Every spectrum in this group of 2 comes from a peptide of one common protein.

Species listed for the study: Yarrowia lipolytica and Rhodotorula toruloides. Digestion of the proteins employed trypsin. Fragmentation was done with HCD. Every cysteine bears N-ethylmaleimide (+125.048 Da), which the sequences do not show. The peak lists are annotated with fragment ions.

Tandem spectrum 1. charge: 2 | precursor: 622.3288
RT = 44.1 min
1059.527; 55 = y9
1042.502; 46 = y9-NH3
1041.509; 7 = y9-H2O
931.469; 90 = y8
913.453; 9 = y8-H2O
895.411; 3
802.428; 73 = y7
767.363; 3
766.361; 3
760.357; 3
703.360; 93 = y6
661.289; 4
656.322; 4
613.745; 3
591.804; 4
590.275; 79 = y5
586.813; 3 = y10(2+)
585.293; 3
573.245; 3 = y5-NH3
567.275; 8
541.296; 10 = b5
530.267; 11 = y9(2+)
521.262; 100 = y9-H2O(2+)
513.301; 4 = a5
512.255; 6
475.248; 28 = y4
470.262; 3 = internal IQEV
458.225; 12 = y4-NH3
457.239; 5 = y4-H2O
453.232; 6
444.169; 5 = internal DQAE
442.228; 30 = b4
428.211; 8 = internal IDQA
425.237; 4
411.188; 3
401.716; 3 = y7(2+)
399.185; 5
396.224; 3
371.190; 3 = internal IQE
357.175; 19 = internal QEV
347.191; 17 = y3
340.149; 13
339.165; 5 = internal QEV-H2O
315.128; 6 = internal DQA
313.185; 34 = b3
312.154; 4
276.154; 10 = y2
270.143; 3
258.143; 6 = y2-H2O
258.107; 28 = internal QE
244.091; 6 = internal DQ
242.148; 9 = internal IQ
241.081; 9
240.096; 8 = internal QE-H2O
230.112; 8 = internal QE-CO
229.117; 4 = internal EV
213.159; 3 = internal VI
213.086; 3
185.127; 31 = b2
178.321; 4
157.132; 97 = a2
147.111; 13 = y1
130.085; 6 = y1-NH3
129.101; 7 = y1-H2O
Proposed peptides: {"AIQEVIDQAEK": "99%"}

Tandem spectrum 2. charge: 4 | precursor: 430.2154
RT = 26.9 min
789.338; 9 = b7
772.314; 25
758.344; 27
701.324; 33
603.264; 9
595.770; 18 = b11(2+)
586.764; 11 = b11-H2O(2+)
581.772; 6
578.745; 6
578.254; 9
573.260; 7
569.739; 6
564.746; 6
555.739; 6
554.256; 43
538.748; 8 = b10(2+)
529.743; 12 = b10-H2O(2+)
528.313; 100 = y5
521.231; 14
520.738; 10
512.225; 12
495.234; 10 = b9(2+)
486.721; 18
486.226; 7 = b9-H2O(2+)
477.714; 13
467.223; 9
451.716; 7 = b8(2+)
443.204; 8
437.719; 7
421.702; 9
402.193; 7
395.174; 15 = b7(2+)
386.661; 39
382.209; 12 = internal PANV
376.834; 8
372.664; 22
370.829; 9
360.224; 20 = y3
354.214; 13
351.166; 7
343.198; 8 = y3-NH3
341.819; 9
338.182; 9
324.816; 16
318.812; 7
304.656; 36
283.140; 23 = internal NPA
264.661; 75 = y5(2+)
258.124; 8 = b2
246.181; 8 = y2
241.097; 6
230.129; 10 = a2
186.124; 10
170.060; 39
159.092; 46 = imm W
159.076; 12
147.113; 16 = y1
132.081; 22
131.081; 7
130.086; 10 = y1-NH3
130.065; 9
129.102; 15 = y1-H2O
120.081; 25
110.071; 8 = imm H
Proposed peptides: {"WAEAHGHLSSNPANVK": "99%"}
Probable co-eluting peptide: TGFSEYR, 2+, precursor 430.20. Ions: b2 159.076, y2 338.182, y3 467.223, y4 554.256, y5 701.324, y6 758.344

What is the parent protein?
Acyltransferase ChoActase/COT/CPT (FGENESH: predicted gene_10.16, A0A0K3CK59, Rhodotorula toruloides).

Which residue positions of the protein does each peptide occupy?
AIQEVIDQAEK (285-295), WAEAHGHLSSNPANVK (314-329).

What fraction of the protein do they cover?
Of the 693 residues in the protein, the peptides cover 27, or 4%.